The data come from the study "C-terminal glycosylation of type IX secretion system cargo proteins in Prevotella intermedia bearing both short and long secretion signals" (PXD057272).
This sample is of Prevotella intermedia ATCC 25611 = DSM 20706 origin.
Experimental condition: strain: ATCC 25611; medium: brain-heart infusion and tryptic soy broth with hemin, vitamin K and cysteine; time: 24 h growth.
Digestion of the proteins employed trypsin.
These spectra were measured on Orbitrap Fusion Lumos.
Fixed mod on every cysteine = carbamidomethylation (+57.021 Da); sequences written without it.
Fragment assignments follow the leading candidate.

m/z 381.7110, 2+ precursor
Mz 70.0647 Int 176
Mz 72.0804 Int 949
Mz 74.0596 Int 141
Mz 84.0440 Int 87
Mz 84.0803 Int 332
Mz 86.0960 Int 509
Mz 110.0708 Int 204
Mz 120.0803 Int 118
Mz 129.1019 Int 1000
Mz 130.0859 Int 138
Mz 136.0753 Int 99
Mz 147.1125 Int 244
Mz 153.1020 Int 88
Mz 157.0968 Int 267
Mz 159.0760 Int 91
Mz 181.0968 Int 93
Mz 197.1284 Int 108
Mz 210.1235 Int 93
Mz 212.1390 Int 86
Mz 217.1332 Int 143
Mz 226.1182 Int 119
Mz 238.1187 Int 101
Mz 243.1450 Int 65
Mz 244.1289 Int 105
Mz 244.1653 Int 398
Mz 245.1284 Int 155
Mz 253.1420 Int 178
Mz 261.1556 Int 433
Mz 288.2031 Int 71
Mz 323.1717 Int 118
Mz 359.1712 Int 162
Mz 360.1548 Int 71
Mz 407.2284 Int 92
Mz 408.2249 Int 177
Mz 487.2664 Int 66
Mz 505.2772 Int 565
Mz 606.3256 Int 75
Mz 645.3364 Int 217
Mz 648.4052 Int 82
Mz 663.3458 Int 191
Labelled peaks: Imm-P (70.06) | Imm-V (72.08) | Imm-T (74.06) | Imm-K-NH3 (84.08) | Imm-F (120.08) | a2+ (129.10) | y1-NH3+ (130.09) | y1+ (147.11) | b2+ (157.10) | internal GT (159.08) | internal PF-CO (217.13) | y2-H2O+ (243.15) | y2-NH3+ (244.13) | internal PF (245.13) | y4++ (253.14) | y2+ (261.16) | y6-H2O++ (323.17) | internal PFN (359.17) | y3+ (408.22) | y4-H2O+ (487.27) | y4+ (505.28) | y5+ (606.33) | y6-H2O+ (645.34) | y6+ (663.35)
What it could be:
  VGTPFNK (99%)
Chemical formula: C35H55N9O10
Monoisotopic mass: 761.4072 Da
Precursor mass error: +0.3 ppm
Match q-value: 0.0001